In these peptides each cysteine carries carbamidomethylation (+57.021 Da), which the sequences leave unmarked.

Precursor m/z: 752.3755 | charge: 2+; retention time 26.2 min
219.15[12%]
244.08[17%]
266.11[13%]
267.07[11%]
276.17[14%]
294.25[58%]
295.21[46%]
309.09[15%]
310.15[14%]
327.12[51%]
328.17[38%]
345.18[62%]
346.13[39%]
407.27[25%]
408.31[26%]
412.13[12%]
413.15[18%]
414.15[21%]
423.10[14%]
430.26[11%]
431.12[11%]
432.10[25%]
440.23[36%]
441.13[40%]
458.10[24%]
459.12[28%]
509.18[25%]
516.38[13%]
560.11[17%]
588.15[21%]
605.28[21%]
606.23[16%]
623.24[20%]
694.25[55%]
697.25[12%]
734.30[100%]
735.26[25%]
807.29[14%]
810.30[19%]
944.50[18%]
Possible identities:
- YMHQHLPYSSLK, very strong
PTMs: none; Theoretical neutral mass: 1502.7340 Da; Bond coverage: 5 of 11; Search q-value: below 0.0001
What each peak is: 694.25 = y6 | 432.10 = b3 | 605.28 = y10^2 | 414.15 = b3-H2O | 810.30 = b6 | 944.50 = y8 | 560.11 = b4 | 807.29 = y7 | 697.25 = b5

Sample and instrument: The specimen is from Bacillus subtilis subsp. subtilis NCIB 3610 = ATCC 6051 = DSM 10. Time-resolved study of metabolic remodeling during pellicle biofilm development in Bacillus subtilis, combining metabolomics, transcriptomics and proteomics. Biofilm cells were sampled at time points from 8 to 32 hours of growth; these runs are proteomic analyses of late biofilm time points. The peptides result from digestion with trypsin. Fragmentation used: HCD. Fragment tolerance: 0.5 m/z.